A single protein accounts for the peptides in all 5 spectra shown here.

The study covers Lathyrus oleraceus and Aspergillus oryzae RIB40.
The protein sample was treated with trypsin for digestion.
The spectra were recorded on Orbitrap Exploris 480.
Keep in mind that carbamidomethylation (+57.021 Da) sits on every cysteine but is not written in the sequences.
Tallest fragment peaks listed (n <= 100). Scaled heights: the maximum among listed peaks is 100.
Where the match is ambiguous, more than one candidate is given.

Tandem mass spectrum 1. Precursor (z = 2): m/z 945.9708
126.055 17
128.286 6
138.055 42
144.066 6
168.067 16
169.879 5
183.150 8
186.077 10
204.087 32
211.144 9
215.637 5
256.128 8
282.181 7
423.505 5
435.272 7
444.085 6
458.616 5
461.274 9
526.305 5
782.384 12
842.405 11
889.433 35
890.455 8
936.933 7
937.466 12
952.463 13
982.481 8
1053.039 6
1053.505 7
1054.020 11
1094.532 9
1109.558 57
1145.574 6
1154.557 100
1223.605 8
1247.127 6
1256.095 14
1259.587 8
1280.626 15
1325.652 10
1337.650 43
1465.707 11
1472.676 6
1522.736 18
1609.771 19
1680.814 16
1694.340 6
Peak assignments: y3 = 435.27, y6 = 842.41, y9 = 1109.56, y10 = 1223.61, y11 = 1280.63, y12 = 1337.65, y14 = 1465.71, y15 = 1522.74, y16 = 1609.77, y17 = 1680.81, y18(2+) = 889.43, b2 = 211.14, b3 = 282.18, b10 = 782.38, a2 = 183.15, p-17(2+) = 937.47, int(PAS) = 256.13
Sequence: LPASGGAGGNPGLYEDLFR - 0.99

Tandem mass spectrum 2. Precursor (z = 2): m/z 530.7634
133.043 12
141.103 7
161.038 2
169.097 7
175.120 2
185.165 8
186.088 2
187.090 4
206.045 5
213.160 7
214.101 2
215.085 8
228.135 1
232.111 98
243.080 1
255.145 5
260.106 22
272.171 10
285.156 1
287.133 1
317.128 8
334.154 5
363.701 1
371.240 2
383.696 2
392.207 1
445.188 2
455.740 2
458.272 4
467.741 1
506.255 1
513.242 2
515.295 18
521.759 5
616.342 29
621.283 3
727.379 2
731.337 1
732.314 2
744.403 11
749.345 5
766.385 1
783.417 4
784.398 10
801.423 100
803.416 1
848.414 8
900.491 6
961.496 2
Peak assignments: y1 = 175.12, y2 = 272.17, y3 = 371.24, y4 = 458.27, y5 = 515.30, y6 = 616.34, y7 = 744.40, y8 = 801.42, y9 = 900.49, b2 = 260.11, b3 = 317.13, b4 = 445.19, y2-17 = 255.15, y7-17 = 727.38, y7-18(2+) = 363.70, y8-18 = 783.42, y8-17 = 784.40, y8-18(2+) = 392.21, a1 = 133.04, a2 = 232.11, p-18(2+) = 521.76, int(GQ) = 186.09, int(VGQ) = 285.16, int(GQT) = 287.13
Sequence: CVGQTGSVPR - 0.99
Probably co-isolated: VLVQDSNTGK, charge 2, m/z 530.79; its peaks: b2 = 213.16, y5 = 506.26, y6 = 621.28, y7 = 749.35, y8 = 848.41, y9 = 961.50

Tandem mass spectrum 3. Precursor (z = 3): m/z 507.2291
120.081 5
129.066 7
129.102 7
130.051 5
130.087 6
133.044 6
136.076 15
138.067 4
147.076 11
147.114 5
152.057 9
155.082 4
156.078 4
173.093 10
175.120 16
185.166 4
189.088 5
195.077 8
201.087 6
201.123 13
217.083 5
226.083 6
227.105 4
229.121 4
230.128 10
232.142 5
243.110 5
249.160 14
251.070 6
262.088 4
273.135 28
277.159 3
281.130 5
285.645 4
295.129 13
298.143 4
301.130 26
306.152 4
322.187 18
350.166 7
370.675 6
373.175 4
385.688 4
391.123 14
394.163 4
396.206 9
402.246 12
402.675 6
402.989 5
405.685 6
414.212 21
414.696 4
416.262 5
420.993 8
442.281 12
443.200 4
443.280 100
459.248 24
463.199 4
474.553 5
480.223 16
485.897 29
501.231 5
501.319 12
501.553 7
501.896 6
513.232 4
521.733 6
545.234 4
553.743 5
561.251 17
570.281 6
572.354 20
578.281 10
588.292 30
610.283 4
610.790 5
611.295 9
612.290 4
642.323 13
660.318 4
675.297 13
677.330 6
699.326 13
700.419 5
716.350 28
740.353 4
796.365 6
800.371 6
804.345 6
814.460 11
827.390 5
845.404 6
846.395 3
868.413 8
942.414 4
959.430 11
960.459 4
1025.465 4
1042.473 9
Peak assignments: y1 = 175.12, y2 = 322.19, y3 = 459.25, y3(2+) = 230.13, y4 = 588.29, y5 = 716.35, y6 = 845.40, y7 = 959.43, y7(2+) = 480.22, y8(2+) = 553.74, y9(2+) = 610.28, b2 = 301.13, b3 = 414.21, b4 = 561.25, b4(2+) = 281.13, b5 = 675.30, b6 = 804.35, b6(2+) = 402.68, y4-18 = 570.28, y4-18(2+) = 285.65, y5-17 = 699.33, y5-17(2+) = 350.17, y6-18 = 827.39, y7-17 = 942.41, y8-64 = 1042.47, y8-17(2+) = 545.23, y9-64(2+) = 578.28, b3-18 = 396.21, b5-64 = 611.30, b6-17(2+) = 394.16, a2 = 273.14, p-64(3+) = 485.90, p-18(3+) = 501.23, p-17(3+) = 501.55, immonium F = 120.08, immonium Y = 136.08, y9(2+) 13C = 610.79
Sequence: HYIM(ox)NEQEHFR - 0.99

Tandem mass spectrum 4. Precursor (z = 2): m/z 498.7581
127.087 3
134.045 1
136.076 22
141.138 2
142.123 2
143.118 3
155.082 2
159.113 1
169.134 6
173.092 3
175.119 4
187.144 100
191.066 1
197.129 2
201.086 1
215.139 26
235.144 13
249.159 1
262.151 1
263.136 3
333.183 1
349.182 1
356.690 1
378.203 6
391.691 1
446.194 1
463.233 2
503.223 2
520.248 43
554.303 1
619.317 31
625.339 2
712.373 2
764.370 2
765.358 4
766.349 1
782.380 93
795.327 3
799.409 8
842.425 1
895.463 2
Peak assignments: y1 = 175.12, y2 = 262.15, y3 = 349.18, y5 = 520.25, y6 = 619.32, y7 = 782.38, y7(2+) = 391.69, y8 = 895.46, b2 = 215.14, b3 = 378.20, y5-17 = 503.22, y7-18 = 764.37, y7-17 = 765.36, b2-18 = 197.13, a2 = 187.14, immonium Y = 136.08
Sequence: TIYVGNSSR - 0.99

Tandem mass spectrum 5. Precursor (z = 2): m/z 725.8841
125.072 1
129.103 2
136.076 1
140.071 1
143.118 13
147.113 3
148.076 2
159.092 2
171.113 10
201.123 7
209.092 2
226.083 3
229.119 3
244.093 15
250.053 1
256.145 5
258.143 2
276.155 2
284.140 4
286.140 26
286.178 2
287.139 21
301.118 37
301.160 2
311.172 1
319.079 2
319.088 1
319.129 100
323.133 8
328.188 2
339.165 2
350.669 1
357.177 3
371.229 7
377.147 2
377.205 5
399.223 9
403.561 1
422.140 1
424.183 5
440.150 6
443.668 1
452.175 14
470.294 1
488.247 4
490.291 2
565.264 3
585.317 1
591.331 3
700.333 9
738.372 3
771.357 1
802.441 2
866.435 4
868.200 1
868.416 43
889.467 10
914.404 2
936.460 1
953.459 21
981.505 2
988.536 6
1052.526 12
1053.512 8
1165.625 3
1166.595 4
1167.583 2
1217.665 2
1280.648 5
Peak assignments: y1 = 147.11, y2 = 276.16, y3 = 377.21, y4 = 490.29, y5 = 591.33, y6 = 738.37, y7 = 866.44, y8 = 953.46, y9 = 1052.53, y10 = 1165.63, y11 = 1280.65, b2 = 171.11, b3 = 286.14, b4 = 399.22, b6 = 585.32, y1-18 = 129.10, y8-64 = 889.47, y9-64 = 988.54, a2 = 143.12, a3 = 258.14, a4 = 371.23, int(VDI) = 328.19, int(QM(ox)T) = 377.15
Sequence: AVDIVSQM(ox)TLTEK - 0.90

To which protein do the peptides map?
Probable beta-glucosidase A (bglA, Q2UUD6, Aspergillus oryzae).

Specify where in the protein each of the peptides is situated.
AVDIVSQMTLTEK (48-60), CVGQTGSVPR (74-83), HYIMNEQEHFR (191-201), LPASGGAGGNPGLYEDLFR (747-765), TIYVGNSSR (841-849).

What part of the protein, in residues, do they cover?
The protein has 861 residues and they cover 62 of them (7%).